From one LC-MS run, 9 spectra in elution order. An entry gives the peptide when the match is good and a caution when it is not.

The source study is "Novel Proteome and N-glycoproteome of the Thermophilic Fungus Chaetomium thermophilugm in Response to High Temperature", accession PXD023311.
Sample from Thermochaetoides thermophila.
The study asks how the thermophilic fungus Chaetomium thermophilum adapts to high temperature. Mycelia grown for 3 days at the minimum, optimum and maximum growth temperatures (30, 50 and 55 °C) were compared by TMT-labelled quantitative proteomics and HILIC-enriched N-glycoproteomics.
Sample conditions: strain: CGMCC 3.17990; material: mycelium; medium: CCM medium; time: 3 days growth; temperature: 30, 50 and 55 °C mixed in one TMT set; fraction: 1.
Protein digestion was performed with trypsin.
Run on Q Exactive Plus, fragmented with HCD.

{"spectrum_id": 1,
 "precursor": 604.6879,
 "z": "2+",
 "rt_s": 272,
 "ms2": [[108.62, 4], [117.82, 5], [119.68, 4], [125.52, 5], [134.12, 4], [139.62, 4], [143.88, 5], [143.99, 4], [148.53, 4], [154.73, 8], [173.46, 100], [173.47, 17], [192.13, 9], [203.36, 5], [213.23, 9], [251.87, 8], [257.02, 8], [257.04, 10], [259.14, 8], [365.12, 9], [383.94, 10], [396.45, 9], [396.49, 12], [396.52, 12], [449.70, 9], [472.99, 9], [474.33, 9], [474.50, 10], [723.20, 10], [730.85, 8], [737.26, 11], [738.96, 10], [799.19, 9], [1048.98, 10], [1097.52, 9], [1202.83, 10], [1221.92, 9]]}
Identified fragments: none
Assignment: no peptide assigned

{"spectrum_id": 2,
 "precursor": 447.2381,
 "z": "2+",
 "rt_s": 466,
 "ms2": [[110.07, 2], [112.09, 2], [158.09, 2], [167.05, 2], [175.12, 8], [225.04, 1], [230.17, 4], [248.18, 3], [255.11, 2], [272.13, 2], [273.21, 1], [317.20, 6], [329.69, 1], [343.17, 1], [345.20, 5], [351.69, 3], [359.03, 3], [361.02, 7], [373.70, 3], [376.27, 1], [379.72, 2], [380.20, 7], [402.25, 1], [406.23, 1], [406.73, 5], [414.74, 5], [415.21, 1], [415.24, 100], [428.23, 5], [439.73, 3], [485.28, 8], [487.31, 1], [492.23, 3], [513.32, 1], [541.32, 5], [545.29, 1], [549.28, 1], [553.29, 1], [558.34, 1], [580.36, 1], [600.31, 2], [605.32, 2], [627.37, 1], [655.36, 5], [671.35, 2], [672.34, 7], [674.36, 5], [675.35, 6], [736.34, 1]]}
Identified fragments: none
Assignment: not identified

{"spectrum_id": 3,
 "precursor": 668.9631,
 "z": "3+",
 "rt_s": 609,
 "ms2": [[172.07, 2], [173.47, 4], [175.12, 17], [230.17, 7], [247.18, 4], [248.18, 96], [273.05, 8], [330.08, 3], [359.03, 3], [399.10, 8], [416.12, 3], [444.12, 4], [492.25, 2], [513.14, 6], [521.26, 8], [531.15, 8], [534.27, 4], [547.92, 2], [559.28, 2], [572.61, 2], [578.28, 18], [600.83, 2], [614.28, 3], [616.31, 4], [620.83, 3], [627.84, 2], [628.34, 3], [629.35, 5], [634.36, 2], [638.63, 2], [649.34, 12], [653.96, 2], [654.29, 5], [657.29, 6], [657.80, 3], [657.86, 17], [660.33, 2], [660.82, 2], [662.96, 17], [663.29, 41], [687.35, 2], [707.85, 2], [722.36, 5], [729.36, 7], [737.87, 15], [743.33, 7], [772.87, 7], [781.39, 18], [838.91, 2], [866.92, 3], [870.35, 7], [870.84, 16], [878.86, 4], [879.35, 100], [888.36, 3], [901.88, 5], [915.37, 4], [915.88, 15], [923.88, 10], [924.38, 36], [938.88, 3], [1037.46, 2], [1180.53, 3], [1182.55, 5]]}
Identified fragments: none
Assignment: none found

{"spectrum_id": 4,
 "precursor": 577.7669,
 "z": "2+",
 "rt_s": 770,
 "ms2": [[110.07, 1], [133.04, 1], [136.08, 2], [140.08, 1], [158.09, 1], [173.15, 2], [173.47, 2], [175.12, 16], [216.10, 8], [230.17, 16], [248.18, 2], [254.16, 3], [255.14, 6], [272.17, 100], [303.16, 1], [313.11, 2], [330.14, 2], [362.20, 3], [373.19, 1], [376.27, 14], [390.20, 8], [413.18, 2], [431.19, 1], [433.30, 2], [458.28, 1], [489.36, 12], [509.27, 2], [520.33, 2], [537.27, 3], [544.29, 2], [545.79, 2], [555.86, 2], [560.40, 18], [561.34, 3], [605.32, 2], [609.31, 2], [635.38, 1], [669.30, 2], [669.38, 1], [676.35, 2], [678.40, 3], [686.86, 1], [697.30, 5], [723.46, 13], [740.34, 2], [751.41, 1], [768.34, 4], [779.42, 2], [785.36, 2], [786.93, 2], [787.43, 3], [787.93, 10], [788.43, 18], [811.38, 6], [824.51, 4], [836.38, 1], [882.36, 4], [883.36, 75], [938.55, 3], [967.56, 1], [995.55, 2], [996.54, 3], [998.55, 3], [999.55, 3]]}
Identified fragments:
m/z 272.17: y2
m/z 883.36: b5
m/z 175.12: y1
m/z 230.17: tag ion
m/z 390.20: b1
m/z 255.14: y2-NH3
m/z 697.30: b3
m/z 768.34: b4
m/z 537.27: b2
m/z 362.20: a1
m/z 254.16: y2-H2O
m/z 669.30: a3
m/z 509.27: a2
m/z 740.34: a4
m/z 133.04: imm(C(cam))
m/z 158.09: y1-NH3
Assignment: [TMT6plex]-C[Carbamidomethyl]FC[Carbamidomethyl]ADPR, probable
Precursor mass error: -1.6 ppm | Protein's organism: Chaetomium thermophilum

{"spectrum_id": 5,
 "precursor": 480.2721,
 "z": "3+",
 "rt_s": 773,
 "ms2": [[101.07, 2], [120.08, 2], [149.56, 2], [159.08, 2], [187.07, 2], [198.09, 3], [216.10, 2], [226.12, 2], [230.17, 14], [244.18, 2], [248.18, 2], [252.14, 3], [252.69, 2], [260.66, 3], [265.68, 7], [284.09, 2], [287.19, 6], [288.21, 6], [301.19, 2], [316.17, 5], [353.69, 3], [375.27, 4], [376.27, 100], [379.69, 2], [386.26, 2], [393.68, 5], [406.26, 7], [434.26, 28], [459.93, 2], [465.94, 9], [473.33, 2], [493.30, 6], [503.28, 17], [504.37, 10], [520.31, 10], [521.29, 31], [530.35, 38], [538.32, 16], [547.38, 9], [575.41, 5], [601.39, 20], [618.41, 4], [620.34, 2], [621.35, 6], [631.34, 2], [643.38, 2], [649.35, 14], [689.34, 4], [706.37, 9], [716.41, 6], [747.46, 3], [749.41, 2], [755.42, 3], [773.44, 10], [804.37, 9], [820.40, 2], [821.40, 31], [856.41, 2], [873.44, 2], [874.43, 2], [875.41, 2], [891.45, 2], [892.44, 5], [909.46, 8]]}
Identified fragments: none
Assignment: none found

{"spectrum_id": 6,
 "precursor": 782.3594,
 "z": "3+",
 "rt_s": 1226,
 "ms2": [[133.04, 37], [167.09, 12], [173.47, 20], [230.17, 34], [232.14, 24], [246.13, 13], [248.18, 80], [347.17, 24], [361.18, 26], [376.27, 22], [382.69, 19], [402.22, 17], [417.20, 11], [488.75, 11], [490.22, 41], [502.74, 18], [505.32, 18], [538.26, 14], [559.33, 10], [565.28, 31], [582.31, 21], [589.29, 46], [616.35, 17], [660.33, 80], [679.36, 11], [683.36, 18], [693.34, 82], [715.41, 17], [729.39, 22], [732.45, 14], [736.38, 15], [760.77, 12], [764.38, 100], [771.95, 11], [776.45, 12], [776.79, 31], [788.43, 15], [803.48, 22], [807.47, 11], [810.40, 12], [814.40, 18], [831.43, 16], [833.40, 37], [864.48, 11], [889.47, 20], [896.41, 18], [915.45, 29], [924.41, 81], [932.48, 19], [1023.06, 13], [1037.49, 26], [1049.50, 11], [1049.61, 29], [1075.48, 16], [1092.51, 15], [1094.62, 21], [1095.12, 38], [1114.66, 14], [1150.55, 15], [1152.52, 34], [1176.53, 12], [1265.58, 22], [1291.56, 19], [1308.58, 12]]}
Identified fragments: none
Assignment: unassigned

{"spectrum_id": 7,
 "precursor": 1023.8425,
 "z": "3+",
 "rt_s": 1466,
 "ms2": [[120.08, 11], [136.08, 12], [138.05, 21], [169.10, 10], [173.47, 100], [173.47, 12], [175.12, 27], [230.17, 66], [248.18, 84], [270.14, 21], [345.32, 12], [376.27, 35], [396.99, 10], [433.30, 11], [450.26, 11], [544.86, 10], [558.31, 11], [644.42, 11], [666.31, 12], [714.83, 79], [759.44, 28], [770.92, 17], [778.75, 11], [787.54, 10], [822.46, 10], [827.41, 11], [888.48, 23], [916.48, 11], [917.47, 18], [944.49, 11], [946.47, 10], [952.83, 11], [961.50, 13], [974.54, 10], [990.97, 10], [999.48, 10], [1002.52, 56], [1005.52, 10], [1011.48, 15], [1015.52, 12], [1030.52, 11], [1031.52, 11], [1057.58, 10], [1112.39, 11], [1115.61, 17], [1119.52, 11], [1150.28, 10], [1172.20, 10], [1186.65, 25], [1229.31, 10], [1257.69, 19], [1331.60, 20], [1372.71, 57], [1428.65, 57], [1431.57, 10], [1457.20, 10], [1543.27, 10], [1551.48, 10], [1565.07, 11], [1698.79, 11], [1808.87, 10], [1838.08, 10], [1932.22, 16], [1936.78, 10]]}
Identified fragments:
m/z 714.83: y14++
m/z 230.17: tag ion
m/z 1428.65: y14
m/z 1372.71: b11
m/z 1002.52: b7
m/z 759.44: b5
m/z 175.12: y1
m/z 1186.65: b9
m/z 888.48: b6
m/z 270.14: int(PAT)
m/z 1331.60: y13
m/z 1257.69: b10
m/z 917.47: y9
m/z 1115.61: b8
m/z 666.31: y13++
m/z 1119.52: y11
m/z 644.42: b4
Assignment: [TMT6plex]-LSTLDENLAADPATPPDSDAGTETSPVR, probable
Precursor mass error: +2.2 ppm | Protein's organism: Chaetomium thermophilum

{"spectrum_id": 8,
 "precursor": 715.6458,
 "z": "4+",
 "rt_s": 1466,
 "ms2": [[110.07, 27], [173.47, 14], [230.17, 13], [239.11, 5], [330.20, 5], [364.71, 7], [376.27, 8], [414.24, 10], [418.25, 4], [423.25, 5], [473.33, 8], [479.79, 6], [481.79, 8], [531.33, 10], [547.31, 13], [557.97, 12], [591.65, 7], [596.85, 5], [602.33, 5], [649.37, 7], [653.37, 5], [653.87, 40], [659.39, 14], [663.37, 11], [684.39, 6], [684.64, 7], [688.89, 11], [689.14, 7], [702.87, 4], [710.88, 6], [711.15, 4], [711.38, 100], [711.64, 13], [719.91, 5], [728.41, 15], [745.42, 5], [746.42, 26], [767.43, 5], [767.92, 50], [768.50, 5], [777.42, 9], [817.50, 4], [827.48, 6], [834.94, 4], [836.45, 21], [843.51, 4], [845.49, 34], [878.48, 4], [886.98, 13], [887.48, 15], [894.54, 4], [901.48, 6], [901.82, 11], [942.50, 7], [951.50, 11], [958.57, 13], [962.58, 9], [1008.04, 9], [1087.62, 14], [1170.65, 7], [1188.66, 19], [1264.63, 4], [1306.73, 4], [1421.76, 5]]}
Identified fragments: none
Assignment: unidentified

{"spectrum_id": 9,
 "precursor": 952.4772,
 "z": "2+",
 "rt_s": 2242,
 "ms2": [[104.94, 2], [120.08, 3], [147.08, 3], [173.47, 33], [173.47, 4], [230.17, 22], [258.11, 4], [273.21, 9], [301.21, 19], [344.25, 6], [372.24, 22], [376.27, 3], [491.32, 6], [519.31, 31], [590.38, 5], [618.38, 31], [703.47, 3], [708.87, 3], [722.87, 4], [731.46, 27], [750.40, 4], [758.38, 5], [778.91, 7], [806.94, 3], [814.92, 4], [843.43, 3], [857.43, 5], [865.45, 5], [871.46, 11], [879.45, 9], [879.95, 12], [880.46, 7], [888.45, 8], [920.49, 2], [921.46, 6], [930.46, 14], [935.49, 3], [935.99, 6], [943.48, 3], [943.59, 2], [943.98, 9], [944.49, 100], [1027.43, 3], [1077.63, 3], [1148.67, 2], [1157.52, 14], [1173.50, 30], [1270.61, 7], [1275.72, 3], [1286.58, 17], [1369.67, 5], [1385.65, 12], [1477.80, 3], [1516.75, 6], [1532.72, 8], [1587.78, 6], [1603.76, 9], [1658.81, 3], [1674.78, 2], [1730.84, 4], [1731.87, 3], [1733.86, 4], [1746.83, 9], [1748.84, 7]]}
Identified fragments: none
Assignment: unassigned